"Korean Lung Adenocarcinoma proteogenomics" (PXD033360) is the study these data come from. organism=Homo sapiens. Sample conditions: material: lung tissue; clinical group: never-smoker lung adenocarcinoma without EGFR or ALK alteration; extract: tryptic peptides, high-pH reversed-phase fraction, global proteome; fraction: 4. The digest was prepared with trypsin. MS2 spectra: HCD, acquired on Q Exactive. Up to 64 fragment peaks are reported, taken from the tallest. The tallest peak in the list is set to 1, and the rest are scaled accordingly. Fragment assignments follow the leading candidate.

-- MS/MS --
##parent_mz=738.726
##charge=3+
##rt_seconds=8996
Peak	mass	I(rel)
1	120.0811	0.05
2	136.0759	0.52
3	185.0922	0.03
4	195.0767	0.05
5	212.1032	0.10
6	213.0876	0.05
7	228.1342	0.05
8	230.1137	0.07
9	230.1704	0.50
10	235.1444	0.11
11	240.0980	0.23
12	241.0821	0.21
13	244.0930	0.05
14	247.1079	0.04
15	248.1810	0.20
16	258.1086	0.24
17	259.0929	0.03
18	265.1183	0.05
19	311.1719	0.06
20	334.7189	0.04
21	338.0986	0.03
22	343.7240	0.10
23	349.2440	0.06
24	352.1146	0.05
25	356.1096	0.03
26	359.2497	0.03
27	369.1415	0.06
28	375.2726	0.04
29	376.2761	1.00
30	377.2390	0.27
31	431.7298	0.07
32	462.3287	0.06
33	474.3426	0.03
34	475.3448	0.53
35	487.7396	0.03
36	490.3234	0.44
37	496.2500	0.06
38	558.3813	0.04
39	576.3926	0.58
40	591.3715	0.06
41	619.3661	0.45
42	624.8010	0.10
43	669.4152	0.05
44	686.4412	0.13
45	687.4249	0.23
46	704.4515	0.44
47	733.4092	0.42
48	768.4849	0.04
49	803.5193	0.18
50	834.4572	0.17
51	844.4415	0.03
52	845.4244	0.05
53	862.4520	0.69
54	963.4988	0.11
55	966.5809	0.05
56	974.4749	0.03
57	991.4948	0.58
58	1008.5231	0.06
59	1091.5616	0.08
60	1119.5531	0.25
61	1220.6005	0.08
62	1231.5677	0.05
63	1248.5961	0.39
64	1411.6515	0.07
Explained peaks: y1 = 376.2761 | y2 = 475.3448 | y3 = 576.3926 | y4 = 704.4515 | y5 = 803.5193 | y6 = 966.5809 | b1 = 377.2390 | b2 = 490.3234 | b3 = 619.3661 | b4 = 733.4092 | b5 = 862.4520 | b6 = 991.4948 | b7 = 1119.5531 | b8 = 1248.5961 | b9 = 1411.6515 | y1-NH3 = 359.2497 | y3-H2O = 558.3813 | y4-H2O = 686.4412 | y4-NH3 = 687.4249 | y4-H2O^2 = 343.7240 | b5-H2O = 844.4415 | b5-NH3 = 845.4244 | b6-NH3 = 974.4749 | b8-NH3 = 1231.5677 | a1 = 349.2440 | a2 = 462.3287 | a3 = 591.3715 | a5 = 834.4572 | a6 = 963.4988 | a7 = 1091.5616 | a8 = 1220.6005 | internal QT-H2O = 212.1032 | internal VQ = 228.1342 | internal QT = 230.1137 | internal EQ-H2O = 240.0980 | internal EE-H2O = 241.0821 | internal EN = 244.0930 | internal EQ = 258.1086 | internal EE = 259.0929 | Imm-F = 120.0811 | Imm-Y = 136.0759 | whole tag = 230.1704
First choice: [+229.1629]-FIENEEQEYVQTVK[+229.1629] (0.99)
PTMs: a TMT 6/10/11-plex tag on the N-terminus and a TMT 6/10/11-plex tag on K14; Monoisotopic mass: 2213.1622 Da; Cleavages seen: 13 of 13; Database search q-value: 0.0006; Protein: Annexin A1 (ANXA1, P04083); Protein positions: 13-26; Species: Homo sapiens; Specificity: one end was not made by the enzyme; Residues the ladder does not order: none